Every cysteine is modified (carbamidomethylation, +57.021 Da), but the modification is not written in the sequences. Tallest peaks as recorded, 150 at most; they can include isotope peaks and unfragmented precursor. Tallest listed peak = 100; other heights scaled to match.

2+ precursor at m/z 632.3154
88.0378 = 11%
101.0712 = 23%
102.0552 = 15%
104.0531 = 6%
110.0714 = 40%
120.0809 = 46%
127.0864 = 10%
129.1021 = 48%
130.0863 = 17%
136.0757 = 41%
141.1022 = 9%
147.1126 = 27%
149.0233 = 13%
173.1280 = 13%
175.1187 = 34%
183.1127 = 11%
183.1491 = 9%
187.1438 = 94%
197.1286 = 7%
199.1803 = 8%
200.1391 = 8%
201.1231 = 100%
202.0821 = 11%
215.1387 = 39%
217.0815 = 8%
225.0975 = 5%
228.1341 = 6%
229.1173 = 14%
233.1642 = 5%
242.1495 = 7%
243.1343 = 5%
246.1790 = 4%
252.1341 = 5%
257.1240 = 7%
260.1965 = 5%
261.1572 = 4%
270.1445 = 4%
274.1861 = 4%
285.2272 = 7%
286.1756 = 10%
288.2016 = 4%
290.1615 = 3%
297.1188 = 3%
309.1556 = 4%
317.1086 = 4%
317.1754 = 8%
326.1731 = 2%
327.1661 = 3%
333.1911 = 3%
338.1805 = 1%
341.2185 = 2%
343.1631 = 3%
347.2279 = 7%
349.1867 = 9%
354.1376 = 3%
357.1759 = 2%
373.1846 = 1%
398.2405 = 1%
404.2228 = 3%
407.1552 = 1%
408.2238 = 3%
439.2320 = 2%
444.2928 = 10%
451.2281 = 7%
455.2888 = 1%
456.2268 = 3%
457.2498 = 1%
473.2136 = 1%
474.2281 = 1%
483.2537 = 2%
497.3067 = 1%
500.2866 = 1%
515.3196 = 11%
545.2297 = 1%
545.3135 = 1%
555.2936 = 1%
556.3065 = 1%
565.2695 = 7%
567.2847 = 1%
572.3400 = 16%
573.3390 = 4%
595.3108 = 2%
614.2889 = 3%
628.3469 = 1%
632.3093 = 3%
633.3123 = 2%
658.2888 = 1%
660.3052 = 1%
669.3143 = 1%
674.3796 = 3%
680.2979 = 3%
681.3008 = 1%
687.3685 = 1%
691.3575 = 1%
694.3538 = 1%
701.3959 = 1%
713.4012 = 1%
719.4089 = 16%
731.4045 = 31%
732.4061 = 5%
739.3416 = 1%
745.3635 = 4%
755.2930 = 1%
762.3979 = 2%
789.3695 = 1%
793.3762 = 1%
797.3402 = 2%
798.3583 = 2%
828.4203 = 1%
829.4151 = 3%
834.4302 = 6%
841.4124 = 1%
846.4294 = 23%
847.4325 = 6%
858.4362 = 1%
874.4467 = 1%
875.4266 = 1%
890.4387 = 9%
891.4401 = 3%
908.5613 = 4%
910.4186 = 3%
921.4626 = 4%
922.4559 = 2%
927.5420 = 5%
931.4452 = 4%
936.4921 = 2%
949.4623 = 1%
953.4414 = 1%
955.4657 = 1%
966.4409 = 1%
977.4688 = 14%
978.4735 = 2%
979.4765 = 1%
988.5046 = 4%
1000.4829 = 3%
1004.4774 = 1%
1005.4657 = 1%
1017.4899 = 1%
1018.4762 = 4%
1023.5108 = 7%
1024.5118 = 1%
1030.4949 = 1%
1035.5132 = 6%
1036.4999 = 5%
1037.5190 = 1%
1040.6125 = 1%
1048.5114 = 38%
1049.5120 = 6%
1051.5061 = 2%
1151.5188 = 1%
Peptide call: DINSDFGPATVK, 99%
Mods: none; Molecular formula: C55H86N14O20; Intensity explained: 32%; Bonds covered: 9 of 11; Taxon: Schistosoma mansoni; Measured neutral mass: 1262.616 Da; Order not shown by the fragments: D1-I2, P8-A9
Fragment assignments: [(147.11, "y1"), (246.18, "y2"), (347.23, "y3"), (515.32, "y5"), (572.34, "y6"), (719.41, "y7"), (834.43, "y8"), (921.46, "y9"), (1035.51, "y10"), (229.12, "b2"), (343.16, "b3"), (545.23, "b5"), (129.10, "y1-H2O"), (130.09, "y1-NH3"), (497.31, "y5-H2O"), (701.40, "y7-H2O"), (1017.49, "y10-H2O"), (1018.48, "y10-NH3"), (88.04, "a1"), (201.12, "a2"), (632.31, "prec(2+)"), (252.13, "internal PAT-H2O"), (270.14, "internal PAT"), (317.11, "internal NSD"), (327.17, "internal GPAT"), (373.18, "internal FGPA"), (407.16, "internal SDFG"), (120.08, "Imm-F"), (573.34, "y6 13C")]

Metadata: Derived from Schistosoma mansoni. The sample: material: male posterior third (back end); time: adult, 45 days after mouse infection; sex: male. Digestion of the proteins employed trypsin.